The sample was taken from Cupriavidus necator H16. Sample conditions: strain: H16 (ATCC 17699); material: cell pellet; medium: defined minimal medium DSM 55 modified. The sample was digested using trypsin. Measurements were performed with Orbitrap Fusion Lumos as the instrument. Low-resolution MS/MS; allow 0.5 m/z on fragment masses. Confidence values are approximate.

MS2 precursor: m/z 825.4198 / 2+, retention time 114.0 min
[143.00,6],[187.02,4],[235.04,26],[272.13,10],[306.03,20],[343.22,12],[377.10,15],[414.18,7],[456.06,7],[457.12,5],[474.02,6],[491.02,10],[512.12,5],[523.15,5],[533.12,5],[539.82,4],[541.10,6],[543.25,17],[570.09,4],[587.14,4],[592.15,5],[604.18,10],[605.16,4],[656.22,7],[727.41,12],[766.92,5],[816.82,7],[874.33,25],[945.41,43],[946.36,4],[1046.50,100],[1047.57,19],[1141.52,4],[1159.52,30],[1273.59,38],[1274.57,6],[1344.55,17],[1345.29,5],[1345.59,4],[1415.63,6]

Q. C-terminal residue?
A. Arginine, i.e. R.

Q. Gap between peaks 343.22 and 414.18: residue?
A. The observed gap, 70.96, agrees with the residue mass of alanine (A), 71.04.

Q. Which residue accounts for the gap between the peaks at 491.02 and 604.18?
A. The gap is 113.16, which matches leucine or isoleucine (L/I), residue mass 113.08.

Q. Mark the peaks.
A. {"1046.50": "y10", "945.41": "y9", "1273.59": "y12", "1159.52": "y11", "235.04": "b2", "874.33": "y8", "306.03": "b3", "1047.57": "y10 iso1", "1344.55": "y13", "543.25": "y5", "377.10": "b4", "727.41": "y7", "343.22": "y3", "272.13": "y2", "491.02": "b5", "604.18": "b6", "414.18": "y4", "656.22": "y6", "1415.63": "y14", "474.02": "b5-NH3", "1274.57": "y12 iso1", "605.16": "b6 iso1", "1141.52": "y11-H2O", "587.14": "b6-NH3", "946.36": "y9 iso1"}

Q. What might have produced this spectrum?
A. M(+15.99)SAANITAFALEAAPR
Confidence in the match: confident
Close rivals: none

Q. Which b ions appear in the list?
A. b2, b3, b4, b5 and b6.

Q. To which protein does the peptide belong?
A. NAD(P) transhydrogenase subunit alpha part 1 (pntAa3, Q0K718), residues 104 to 119; the same sequence is also encoded elsewhere (other genes: 2).

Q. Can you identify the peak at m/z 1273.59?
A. It is y12 at m/z 1273.59: the last 12 residues (NITAFALEAAPR), charge 1+.